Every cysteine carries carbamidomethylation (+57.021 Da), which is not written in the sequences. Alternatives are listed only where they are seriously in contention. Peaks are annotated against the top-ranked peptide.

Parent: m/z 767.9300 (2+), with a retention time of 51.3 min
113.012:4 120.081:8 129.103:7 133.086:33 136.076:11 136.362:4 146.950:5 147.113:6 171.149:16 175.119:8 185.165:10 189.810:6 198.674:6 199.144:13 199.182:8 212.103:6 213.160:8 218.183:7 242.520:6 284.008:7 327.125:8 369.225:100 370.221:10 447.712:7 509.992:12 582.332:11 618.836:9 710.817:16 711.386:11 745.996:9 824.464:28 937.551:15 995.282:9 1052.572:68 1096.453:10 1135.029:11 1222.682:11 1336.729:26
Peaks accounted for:
y1 175.119
y3 369.225
y5 582.332
y6 711.386
y7 824.464
y8 937.551
y9 1052.572
y11 1222.682
y12 1336.729
b2 199.144
a2 171.149
Top candidate: VVNGIDLLENVPPR [99%]
Modifications: none; Formula: C68H115N19O21; Calculated mass: 1533.8515 Da; Share of listed intensity explained: 56%; Taxon: Homo sapiens; Residues the ladder does not order: G4-I5, N10-V11

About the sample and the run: The sample was sourced from Homo sapiens. Method used for fragmentation: HCD.